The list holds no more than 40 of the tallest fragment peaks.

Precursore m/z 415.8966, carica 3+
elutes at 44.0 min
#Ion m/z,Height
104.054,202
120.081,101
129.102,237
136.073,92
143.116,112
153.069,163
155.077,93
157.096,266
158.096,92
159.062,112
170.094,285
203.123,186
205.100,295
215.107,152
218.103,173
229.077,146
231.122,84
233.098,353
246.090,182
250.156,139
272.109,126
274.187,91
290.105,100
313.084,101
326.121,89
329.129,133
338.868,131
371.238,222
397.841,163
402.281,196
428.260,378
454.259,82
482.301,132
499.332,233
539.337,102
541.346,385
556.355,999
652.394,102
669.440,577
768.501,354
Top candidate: NMTMVLGPVRK
Reliability: 0.99
Error: -4.3 ppm
Fragment annotation:
104.054: imm. M
129.102: y1-18
246.090: b2
329.129: b3-18
402.281: y3
499.332: y4
556.355: y5
669.440: y6
768.501: y7

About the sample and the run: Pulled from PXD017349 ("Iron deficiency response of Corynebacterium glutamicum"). Sample from Corynebacterium glutamicum ATCC 13032. Experimental condition: strain: ATCC 13032; genotype: wild type; material: cells; medium: glucose minimal medium; time: late exponential phase; treatment: regular iron; dose: 36 µM iron. Proteins were cut into peptides with trypsin. Mass spectrometer: TripleTOF 6600.